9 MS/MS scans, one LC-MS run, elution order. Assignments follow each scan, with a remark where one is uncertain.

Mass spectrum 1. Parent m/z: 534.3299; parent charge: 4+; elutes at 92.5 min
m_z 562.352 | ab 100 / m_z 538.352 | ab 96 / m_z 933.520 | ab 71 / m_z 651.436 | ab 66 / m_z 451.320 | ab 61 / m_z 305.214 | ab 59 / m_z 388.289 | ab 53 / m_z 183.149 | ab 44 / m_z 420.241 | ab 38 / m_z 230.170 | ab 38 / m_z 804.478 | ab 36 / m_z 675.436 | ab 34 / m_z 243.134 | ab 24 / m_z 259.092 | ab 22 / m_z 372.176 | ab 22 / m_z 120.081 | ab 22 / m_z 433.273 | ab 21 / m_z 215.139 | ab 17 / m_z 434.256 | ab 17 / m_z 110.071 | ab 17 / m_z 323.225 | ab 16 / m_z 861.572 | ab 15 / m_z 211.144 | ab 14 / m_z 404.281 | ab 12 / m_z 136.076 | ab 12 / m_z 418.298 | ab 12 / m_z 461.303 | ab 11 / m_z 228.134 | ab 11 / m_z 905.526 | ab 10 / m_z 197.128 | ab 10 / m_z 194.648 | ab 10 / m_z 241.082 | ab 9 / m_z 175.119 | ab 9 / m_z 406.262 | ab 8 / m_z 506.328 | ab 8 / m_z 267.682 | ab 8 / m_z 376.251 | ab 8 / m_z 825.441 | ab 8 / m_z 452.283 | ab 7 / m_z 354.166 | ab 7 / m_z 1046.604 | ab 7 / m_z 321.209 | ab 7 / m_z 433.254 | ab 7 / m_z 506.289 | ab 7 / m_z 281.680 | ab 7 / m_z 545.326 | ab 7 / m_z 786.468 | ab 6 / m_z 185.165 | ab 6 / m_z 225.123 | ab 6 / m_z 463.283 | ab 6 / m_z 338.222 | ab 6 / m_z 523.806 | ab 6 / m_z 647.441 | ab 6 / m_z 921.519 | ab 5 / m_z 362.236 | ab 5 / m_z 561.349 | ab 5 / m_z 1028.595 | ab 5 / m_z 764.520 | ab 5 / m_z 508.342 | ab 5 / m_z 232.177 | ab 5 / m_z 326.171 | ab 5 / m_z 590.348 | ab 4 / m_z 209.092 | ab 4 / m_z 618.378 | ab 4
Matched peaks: 451.320 is y1 | 538.352 is y2 | 651.436 is y3 | 764.520 is y4 | 861.572 is y5 | 562.352 is b2 | 281.680 is b2^2 | 675.436 is b3 | 338.222 is b3^2 | 804.478 is b4 | 933.520 is b5 | 1046.604 is b6 | 523.806 is b6^2 | 545.326 is b2-17 | 786.468 is b4-18 | 1028.595 is b6-18 | 647.441 is a3 | 905.526 is a5 | 183.149 is internal PI-28 | 211.144 is internal PI | 215.139 is internal EL-28 | 225.123 is internal EL-18 | 228.134 is internal VQ | 241.082 is internal EE-18 | 243.134 is internal EL | 259.092 is internal EE | 354.166 is internal ELE-18 | 372.176 is internal ELE | 305.214 is whole tag
Best match: K[TMTpro]ELEEIVQPIISK[TMTpro]
Confidence: high, 95%
Other contenders: [TMTpro]-KELEEIVQPIISK[TMTpro] - very low, 5%
The peaks do not settle the modification site.
PTMs: a TMTpro tag on K1 and a TMTpro tag on K13
Species: Mus musculus
Neutral mass: 2133.290 Da

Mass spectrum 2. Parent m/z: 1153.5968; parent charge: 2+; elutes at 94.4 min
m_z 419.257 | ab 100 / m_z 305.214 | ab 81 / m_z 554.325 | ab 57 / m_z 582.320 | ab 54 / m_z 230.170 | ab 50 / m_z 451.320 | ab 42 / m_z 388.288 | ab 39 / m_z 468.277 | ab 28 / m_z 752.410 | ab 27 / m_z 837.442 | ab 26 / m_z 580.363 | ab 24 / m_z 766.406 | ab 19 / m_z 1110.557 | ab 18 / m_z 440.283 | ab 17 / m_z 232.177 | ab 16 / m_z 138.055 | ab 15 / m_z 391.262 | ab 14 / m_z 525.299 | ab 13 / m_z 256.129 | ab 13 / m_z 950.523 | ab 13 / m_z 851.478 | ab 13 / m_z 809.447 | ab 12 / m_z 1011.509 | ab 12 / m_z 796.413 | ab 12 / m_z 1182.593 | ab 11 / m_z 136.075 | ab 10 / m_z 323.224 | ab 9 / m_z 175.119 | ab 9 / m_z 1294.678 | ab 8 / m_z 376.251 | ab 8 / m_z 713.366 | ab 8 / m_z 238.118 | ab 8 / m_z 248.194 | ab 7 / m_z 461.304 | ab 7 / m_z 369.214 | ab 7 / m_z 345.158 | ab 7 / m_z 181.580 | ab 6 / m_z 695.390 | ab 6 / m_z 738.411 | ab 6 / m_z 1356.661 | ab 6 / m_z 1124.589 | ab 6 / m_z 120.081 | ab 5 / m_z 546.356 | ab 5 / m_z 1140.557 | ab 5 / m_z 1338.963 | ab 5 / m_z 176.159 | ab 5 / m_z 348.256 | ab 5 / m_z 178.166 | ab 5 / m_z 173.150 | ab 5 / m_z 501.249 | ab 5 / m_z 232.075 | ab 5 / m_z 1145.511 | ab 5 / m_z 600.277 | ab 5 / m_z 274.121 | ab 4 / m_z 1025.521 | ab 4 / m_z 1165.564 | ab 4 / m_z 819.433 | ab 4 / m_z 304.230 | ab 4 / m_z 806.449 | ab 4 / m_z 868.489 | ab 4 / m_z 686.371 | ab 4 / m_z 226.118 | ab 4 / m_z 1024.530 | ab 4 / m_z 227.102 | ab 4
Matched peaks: 451.320 is y1 | 580.363 is y2 | 695.390 is y3 | 752.410 is y4 | 851.478 is y5 | 1011.509 is y6 | 1124.589 is y7 | 419.257 is b1 | 582.320 is b2 | 766.406 is b4 | 837.442 is b5 | 950.523 is b6 | 1110.557 is b7 | 1294.678 is b9 | 819.433 is b5-18 | 391.262 is a1 | 554.325 is a2 | 738.411 is a4 | 809.447 is a5 | 232.075 is internal C[Carbamidomethyl]A | 238.118 is internal PSA-18 | 256.129 is internal PSA | 274.121 is internal LC[Carbamidomethyl] | 345.158 is internal ALC[Carbamidomethyl] | 369.214 is internal PSAL | 600.277 is internal PSALC[Carbamidomethyl]A | 136.075 is immonium Y | 305.214 is whole tag
Best match: [TMTpro]-NYPSALC[Carbamidomethyl]ALC[Carbamidomethyl]VGDEK[TMTpro] with an M+1 precursor
Confidence: very high, 99%
PTMs: a TMTpro tag on the N-terminus, carbamidomethylation on C7, carbamidomethylation on C10 and a TMTpro tag on K15
Species: Mus musculus
Neutral mass: 2305.179 Da (M+1 peak)

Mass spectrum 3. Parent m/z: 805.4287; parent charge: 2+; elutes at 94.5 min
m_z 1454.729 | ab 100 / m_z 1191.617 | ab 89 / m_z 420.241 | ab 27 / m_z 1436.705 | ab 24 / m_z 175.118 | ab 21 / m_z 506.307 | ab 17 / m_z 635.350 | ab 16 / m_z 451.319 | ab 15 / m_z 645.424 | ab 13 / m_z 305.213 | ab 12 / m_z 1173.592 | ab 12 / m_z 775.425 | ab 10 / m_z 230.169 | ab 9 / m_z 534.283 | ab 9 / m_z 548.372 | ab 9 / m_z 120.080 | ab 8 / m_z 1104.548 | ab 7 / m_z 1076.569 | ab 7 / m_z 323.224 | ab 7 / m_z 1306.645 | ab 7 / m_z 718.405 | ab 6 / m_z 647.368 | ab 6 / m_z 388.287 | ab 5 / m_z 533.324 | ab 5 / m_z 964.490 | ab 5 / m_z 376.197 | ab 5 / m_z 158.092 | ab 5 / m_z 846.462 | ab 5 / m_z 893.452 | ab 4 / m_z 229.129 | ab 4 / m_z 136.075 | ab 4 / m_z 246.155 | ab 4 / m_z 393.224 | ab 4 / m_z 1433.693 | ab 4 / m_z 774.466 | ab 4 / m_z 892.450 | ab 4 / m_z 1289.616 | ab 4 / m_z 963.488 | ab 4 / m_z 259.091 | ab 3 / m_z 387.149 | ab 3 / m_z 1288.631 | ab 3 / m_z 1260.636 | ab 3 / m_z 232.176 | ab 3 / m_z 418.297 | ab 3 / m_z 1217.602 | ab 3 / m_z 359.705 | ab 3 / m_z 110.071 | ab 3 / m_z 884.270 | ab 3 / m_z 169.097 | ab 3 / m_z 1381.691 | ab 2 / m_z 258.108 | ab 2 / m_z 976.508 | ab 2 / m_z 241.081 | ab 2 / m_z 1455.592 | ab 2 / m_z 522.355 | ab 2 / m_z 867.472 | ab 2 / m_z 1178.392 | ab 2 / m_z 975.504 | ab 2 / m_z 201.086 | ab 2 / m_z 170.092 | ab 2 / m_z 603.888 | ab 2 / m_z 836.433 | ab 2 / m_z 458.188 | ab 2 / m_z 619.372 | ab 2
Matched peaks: 175.118 is y1 | 246.155 is y2 | 393.224 is y3 | 506.307 is y4 | 635.350 is y5 | 892.450 is y8 | 963.488 is y9 | 1076.569 is y10 | 420.241 is b1 | 534.283 is b2 | 647.368 is b3 | 718.405 is b4 | 775.425 is b5 | 846.462 is b6 | 975.504 is b7 | 1104.548 is b8 | 158.092 is y1-17 | 229.129 is y2-17 | 376.197 is y3-17 | 1173.592 is y11-17 | 619.372 is a3 | 258.108 is internal GAE | 387.149 is internal GAEE | 120.080 is immonium F | 305.213 is whole tag | 893.452 is y8+i | 976.508 is b7+i
Best match: [TMTpro]-N[Deamidated]NLAGAEELFAR
Confidence: very high, 98%
PTMs: a TMTpro tag on the N-terminus and deamidation on N1
Neutral mass: 1608.843 Da

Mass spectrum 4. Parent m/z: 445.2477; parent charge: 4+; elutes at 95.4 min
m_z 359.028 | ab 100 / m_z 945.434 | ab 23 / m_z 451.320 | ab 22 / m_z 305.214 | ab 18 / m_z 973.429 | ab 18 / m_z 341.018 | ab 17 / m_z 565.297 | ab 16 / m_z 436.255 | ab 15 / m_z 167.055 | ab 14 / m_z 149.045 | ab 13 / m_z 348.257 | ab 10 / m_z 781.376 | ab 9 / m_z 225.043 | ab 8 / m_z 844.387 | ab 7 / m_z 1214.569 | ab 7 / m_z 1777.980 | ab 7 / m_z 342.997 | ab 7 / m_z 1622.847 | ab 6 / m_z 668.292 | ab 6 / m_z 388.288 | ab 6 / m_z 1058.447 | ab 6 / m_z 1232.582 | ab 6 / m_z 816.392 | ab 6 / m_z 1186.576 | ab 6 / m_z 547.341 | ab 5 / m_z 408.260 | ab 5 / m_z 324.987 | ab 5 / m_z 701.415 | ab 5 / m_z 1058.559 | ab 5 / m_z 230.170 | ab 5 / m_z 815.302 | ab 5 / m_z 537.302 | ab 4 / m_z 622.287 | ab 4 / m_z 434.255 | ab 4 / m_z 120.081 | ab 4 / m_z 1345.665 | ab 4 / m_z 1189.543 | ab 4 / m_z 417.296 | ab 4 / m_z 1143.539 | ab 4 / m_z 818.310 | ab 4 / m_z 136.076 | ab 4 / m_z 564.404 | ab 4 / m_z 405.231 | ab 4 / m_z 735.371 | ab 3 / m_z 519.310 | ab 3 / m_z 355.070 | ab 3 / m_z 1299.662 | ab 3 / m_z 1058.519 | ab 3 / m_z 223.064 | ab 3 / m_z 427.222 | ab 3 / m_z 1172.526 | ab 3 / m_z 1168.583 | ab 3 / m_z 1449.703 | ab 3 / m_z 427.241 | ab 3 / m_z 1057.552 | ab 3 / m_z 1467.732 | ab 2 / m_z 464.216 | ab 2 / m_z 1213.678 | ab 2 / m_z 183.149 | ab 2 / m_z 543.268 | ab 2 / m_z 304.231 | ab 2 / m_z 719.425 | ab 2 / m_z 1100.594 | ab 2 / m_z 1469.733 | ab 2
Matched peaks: 451.320 is y1 | 564.404 is y2 | 1100.594 is y6 | 1213.678 is y7 | 436.255 is b1 | 565.297 is b2 | 973.429 is b5 | 1214.569 is b7 | 408.260 is a1 | 537.302 is a2 | 945.434 is a5 | 1186.576 is a7 | 305.214 is whole tag
Best match: [TMTpro]-MELQEIQLK[TMTpro], carrying a calcium ion in place of two protons (+37.947 Da) at an undetermined site
Confidence: low, 45%
Other contenders: [TMTpro]-MEIQEIQLK[TMTpro] with a calcium ion in place of two protons (+37.947 Da) (unlocalised) - low, 45%
Mass alone cannot separate the I and L versions.
Neutral mass: 1776.962 Da

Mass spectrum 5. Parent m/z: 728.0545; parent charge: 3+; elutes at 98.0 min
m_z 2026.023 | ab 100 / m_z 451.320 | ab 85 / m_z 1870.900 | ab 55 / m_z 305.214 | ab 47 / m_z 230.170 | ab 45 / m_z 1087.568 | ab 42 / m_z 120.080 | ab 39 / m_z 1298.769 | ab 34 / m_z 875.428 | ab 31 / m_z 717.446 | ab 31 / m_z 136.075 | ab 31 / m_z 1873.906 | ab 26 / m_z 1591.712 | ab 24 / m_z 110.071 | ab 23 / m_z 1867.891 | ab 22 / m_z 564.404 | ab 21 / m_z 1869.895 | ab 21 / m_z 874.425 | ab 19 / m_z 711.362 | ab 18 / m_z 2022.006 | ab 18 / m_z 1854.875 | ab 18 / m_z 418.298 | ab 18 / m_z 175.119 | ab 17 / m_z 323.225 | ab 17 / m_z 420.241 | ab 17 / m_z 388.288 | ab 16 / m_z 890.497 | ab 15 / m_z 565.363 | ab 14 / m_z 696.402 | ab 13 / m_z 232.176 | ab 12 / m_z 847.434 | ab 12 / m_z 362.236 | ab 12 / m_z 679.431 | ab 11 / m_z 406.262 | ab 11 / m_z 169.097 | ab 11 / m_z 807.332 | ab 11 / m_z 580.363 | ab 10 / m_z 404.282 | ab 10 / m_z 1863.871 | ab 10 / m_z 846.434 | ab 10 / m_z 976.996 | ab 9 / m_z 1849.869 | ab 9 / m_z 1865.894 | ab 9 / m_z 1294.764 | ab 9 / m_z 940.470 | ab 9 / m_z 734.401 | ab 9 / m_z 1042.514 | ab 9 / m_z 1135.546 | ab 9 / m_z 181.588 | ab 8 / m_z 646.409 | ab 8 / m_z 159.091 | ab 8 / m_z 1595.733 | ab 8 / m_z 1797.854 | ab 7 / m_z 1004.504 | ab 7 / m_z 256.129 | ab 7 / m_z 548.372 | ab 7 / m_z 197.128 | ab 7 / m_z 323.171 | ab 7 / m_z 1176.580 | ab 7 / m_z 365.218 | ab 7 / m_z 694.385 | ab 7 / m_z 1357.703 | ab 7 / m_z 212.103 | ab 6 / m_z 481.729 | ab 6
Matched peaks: 451.320 is y1 | 580.363 is y2 | 679.431 is y3 | 1357.703 is y9 | 362.236 is b1 | 940.470 is b6 | 120.080 is immonium F | 305.214 is whole tag
Best match: [TMTpro]-GQFSTDELVAEVEK[TMTpro] with a sodium ion in place of a proton (+21.982 Da) (unlocalised)
Confidence: low, 40%
Neutral mass: 2181.142 Da

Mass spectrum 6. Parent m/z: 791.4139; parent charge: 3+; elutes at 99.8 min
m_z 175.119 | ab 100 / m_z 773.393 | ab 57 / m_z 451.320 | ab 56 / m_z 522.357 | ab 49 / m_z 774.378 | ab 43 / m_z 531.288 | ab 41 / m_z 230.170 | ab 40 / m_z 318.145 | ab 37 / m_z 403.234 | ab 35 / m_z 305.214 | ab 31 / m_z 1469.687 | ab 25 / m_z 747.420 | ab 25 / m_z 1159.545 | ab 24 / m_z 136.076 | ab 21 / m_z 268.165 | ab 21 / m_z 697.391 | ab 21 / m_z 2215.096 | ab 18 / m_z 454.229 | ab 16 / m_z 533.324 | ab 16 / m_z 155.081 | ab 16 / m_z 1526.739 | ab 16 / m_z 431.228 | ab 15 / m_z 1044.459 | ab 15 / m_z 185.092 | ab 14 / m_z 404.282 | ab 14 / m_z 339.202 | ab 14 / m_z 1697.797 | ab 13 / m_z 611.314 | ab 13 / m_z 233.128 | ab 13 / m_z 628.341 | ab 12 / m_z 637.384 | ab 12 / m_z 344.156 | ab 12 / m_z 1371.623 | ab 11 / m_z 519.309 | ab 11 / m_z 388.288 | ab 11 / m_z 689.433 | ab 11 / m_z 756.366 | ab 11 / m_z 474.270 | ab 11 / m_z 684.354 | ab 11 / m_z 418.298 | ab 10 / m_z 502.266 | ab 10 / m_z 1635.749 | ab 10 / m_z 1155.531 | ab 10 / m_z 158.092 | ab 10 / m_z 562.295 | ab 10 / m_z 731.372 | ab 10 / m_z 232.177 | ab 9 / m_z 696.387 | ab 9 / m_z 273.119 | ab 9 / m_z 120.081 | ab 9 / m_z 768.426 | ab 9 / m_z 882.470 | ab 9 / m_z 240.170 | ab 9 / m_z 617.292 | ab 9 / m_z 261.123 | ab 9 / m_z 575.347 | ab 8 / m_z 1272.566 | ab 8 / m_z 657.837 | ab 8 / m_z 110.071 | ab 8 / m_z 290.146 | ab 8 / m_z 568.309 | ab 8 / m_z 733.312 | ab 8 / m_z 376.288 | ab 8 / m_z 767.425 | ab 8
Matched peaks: 451.320 is y1 | 697.391 is y3 | 657.837 is y9^2 | 1526.739 is y11 | 404.282 is b1 | 519.309 is b2 | 747.420 is b4 | 376.288 is a1 | 305.214 is whole tag
Best match: [TMTpro]-VDIDVPDVNVEGPDMK[TMTpro] with a sodium ion in place of a proton (+21.982 Da) (unlocalised)
Confidence: low, 40%
Neutral mass: 2371.220 Da

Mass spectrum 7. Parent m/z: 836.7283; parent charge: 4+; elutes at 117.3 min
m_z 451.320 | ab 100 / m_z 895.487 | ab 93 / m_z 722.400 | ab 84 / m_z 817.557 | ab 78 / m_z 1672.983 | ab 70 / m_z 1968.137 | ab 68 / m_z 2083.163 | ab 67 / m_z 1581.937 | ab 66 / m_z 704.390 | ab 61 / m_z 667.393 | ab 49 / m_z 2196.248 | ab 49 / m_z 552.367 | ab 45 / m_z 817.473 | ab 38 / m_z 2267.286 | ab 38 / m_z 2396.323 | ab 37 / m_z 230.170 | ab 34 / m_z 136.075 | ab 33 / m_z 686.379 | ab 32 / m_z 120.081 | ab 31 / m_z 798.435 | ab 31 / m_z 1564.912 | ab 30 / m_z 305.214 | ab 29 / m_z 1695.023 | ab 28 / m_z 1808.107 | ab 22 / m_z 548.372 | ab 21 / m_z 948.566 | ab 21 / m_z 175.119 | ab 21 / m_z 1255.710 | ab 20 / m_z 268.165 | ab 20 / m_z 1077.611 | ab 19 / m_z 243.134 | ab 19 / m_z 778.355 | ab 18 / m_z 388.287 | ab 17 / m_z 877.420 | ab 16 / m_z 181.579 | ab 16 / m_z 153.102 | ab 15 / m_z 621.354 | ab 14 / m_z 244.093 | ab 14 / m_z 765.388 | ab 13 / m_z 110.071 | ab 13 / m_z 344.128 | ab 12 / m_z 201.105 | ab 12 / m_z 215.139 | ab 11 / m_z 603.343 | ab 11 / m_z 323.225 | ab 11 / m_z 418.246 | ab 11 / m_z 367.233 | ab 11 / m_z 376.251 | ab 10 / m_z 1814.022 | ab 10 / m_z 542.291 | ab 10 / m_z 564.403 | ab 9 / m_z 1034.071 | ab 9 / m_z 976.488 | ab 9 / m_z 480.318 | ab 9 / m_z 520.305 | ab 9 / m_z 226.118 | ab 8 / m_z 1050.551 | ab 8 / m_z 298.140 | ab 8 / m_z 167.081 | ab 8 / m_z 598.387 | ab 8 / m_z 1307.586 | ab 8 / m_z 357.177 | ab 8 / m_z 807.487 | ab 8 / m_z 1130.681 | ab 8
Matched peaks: 175.119 is y1 | 817.557 is y4 | 1130.681 is y7 | 1581.937 is y11 | 1695.023 is y12 | 1808.107 is y13 | 1968.137 is y14 | 2083.163 is y15 | 2196.248 is y16 | 2267.286 is y17 | 2396.323 is y18 | 376.251 is b1 | 520.305 is b3 | 621.354 is b4 | 722.400 is b5 | 948.566 is b7 | 1077.611 is b8 | 1564.912 is y11-17 | 603.343 is b4-18 | 704.390 is b5-18 | 817.473 is b6-18 | 215.139 is internal TL | 243.134 is internal LE | 305.214 is whole tag
Best match: [TMTpro]-ASGTTLLEALDC[Carbamidomethyl]ILPPTRPTDK[TMTpro]PLR
Confidence: very high, 99%
PTMs: a TMTpro tag on the N-terminus, carbamidomethylation on C12 and a TMTpro tag on K22
Species: Mus musculus
Neutral mass: 3342.884 Da
Specificity: one end was not made by the enzyme

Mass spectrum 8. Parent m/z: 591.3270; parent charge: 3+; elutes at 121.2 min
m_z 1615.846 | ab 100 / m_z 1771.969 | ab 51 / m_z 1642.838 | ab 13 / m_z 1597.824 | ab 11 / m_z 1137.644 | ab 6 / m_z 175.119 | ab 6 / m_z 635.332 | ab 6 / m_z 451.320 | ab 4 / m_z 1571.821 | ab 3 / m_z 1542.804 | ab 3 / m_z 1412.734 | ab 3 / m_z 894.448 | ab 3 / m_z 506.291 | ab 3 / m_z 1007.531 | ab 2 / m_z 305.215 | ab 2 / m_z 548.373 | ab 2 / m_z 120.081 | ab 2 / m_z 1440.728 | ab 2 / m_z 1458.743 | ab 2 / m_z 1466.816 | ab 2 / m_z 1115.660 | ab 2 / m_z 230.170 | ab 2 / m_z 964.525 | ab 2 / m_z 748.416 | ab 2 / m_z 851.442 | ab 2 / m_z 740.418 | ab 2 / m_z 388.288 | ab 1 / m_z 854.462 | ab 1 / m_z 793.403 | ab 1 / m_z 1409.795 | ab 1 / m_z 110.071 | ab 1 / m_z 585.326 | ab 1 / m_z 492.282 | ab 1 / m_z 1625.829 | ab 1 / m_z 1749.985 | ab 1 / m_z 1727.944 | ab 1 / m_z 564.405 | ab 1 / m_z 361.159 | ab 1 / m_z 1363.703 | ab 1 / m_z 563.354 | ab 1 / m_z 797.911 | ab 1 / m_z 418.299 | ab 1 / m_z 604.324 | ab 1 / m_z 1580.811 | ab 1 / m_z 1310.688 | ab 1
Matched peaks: none
Best match: unknown
Neutral mass: 1770.959 Da

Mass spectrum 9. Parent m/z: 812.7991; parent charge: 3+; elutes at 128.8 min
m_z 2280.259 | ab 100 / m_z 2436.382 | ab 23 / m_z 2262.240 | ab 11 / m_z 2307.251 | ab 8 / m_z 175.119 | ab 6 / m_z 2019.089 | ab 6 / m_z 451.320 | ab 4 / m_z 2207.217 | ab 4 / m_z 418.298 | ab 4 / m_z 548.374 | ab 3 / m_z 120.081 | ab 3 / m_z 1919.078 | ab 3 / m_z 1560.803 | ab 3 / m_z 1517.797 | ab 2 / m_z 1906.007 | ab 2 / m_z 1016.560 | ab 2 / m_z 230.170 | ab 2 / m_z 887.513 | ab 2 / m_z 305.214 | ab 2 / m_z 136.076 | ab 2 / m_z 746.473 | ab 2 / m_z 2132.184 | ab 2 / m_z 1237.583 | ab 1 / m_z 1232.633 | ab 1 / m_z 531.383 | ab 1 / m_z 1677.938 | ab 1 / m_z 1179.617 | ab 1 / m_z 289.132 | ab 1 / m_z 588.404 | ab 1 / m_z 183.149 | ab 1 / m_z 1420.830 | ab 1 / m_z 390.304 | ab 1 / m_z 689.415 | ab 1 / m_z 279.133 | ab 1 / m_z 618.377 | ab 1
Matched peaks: 175.119 is y1 | 887.513 is y7 | 1016.560 is y8 | 1906.007 is y17 | 2019.089 is y18 | 418.298 is b1 | 531.383 is b2 | 588.404 is b3 | 746.473 is b5 | 1420.830 is b11 | 1677.938 is b13 | 1919.078 is b15 | 289.132 is y2-17 | 1237.583 is y10-17 | 1560.803 is y13-17 | 390.304 is a1 | 2436.382 is prec | 305.214 is whole tag
Best match: [TMTpro]-LLGASLPLLSEEQLQLVMR, carrying a sodium ion in place of a proton (+21.982 Da) at an undetermined site
Confidence: high, 90%
Species: Mus musculus
Neutral mass: 2435.375 Da

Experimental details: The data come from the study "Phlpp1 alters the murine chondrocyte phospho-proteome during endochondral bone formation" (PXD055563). The sample derives from Mus musculus. Sample conditions: material: chondrocytes; extract: total protein (unenriched); fraction: 07. Proteins were digested with trypsin. Analysis was carried out on Orbitrap Fusion Lumos.